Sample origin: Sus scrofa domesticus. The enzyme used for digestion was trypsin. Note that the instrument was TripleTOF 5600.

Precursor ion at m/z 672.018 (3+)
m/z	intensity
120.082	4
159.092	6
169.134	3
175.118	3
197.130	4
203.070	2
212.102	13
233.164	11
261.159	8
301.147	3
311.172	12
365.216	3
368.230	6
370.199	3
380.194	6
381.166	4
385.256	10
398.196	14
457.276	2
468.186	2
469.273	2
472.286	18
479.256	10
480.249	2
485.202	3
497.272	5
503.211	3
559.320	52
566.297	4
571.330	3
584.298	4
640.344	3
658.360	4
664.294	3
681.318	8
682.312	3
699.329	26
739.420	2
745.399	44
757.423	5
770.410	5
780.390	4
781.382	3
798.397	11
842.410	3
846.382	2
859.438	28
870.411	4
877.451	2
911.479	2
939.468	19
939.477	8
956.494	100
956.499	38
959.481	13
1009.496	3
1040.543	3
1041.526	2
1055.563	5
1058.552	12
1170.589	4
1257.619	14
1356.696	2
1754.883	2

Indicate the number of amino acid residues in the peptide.
Number of residues: 18.

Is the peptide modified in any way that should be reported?
Negative.

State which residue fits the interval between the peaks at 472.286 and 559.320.
The separation is 87.034, consistent with serine (S) at residue mass 87.032.

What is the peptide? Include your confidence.
LFPVNSVSDVPNWSSPLR [secure]

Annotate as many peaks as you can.
120.082 [imm F], 159.092 [imm W], 169.134 [PV-CO internal], 175.118 [y(1)], 197.130 [PV internal], 212.102 [PN internal], 233.164 [a(2)], 261.159 [b(2)], 311.172 [PVN internal], 368.230 [y(3)-NH3], 385.256 [y(3)], 457.276 [b(4)], 472.286 [y(4)], 497.272 [PVNSV internal], 559.320 [y(5)], 571.330 [b(5)], 640.344 [b(6)-H2O], 658.360 [b(6)], 739.420 [b(7)-H2O], 745.399 [y(6)], 757.423 [b(7)], 842.410 [y(7)-NH3], 859.438 [y(7)], 877.451 [y(16) 2+], 939.468 [y(8)-NH3], 956.494 [y(8)], 959.481 [b(9)], 1040.543 [b(10)-H2O], 1041.526 [b(10)-NH3], 1055.563 [y(9)], 1058.552 [b(10)], 1170.589 [y(10)], 1257.619 [y(11)], 1356.696 [y(12)]

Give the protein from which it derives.
Polycystin family receptor for egg jelly (A0A8D0Z542), residues 256 to 273; the same sequence is also encoded elsewhere (other genes: 6).

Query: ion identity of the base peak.
The peak at m/z 956.494 comes from y(8), that is, the last 8 residues (PNWSSPLR), charge 1+.

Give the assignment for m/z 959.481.
Ion b(9) is the peak at m/z 959.481: the first 9 residues (LFPVNSVSD), charge 1+.

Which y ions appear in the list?
y1, y3, y4, y5, y6, y7, y8, y9, y10, y11, y12 and y16.